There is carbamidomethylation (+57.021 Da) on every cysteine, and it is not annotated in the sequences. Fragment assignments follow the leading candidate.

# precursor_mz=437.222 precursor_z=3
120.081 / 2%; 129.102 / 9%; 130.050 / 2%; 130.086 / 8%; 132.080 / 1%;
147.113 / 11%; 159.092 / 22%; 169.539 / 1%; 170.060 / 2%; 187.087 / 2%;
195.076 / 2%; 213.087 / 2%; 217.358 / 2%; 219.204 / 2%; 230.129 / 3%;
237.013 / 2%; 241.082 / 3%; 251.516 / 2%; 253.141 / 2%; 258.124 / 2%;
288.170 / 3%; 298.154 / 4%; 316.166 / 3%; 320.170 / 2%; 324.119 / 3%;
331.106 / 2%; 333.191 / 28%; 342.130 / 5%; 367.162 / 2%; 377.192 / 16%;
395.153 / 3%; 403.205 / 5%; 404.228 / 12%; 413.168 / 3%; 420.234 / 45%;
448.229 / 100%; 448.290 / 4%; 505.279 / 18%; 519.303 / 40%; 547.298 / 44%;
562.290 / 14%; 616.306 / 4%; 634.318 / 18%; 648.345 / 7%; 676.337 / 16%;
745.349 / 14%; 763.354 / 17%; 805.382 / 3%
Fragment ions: 147.113 y1 +K; 333.191 y2 +W; 404.228 y3 +A; 505.279 y4 +T; 253.141 y4++; 634.318 y5 +E; 763.354 y6 +E; 320.170 b2 +RY; 377.192 b3 +G; 448.229 b4 +A; 547.298 b5 +V; 676.337 b6 +E; 805.382 b7 +E; 129.102 y1-H2O; 130.086 y1-NH3; 316.166 y2-NH3; 616.306 y5-H2O; 745.349 y6-H2O; 420.234 a4; 519.303 a5; 648.345 a6; 230.129 AW-CO internal; 258.124 AW internal; 159.092 Imm-W
Best match: RYGAVEETAWK
Probability: 99%
Modifications: none; Theoretical neutral mass: 1308.6463 Da; Matched intensity: 86%; Protein match: bMERB domain-containing protein 1 (BMERB1, Q96MC5); Measured neutral mass: 1308.644 Da

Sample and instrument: This sample is of Homo sapiens origin. Protease: trypsin. MS2 fragmentation method: HCD.